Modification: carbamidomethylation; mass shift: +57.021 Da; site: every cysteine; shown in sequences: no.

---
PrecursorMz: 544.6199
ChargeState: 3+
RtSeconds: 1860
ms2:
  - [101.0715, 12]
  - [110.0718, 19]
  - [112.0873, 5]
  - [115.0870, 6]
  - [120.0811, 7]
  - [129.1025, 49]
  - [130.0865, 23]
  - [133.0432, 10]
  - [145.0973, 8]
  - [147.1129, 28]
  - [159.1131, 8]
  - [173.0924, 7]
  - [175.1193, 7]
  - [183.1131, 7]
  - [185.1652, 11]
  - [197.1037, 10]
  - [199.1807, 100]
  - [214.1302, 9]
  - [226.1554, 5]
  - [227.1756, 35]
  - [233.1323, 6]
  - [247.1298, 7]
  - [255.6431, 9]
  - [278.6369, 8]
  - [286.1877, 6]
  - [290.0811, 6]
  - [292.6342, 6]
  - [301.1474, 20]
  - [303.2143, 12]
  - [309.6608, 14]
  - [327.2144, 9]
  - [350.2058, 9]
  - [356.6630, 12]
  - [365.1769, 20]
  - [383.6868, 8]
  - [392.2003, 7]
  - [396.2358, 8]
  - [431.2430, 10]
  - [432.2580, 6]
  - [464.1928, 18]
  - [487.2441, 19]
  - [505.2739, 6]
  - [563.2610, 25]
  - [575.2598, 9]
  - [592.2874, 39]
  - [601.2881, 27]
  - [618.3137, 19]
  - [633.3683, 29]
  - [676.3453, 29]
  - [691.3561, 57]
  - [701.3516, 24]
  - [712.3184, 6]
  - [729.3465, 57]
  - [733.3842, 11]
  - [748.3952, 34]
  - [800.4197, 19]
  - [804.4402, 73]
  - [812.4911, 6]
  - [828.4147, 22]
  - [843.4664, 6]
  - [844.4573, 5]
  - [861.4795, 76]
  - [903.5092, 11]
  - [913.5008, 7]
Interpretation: GRICNQVLVCERK
Certainty: 99%
Mass error: -1.0 ppm
Share of listed intensity explained: 51%
Source protein: Succinate--CoA ligase [ADP-forming] subunit beta, mitochondrial (Sucla2, Q9Z2I9)
Position in protein: 149-161
Organism: Mus musculus
Measured neutral mass: 1630.838 Da
Order not shown by the fragments: G1-R2
Assignments: 147.1129 -> y1, 303.2143 -> y2, 432.2580 -> y3, 592.2874 -> y4, 691.3561 -> y5, 804.4402 -> y6, 903.5092 -> y7, 214.1302 -> b2, 327.2144 -> b3, 487.2441 -> b4, 601.2881 -> b5, 301.1474 -> b5^2, 729.3465 -> b6, 365.1769 -> b6^2, 828.4147 -> b7, 129.1025 -> y1-18, 130.0865 -> y1-17, 286.1877 -> y2-17, 575.2598 -> y4-17, 701.3516 -> y11-17^2, 197.1037 -> b2-17, 292.6342 -> b5-17^2, 712.3184 -> b6-17, 356.6630 -> b6-17^2, 800.4197 -> a7, 290.0811 -> int(CE), 101.0715 -> immonium Q, 112.0873 -> immonium R-17, 133.0432 -> immonium C(cam)

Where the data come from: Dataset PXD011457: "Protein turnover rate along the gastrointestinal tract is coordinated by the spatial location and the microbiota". Sample organism: Mus musculus. Conditions of this sample: fraction: SAX fraction pH 11. Proteins were proteolysed with trypsin. Dissociation method: HCD.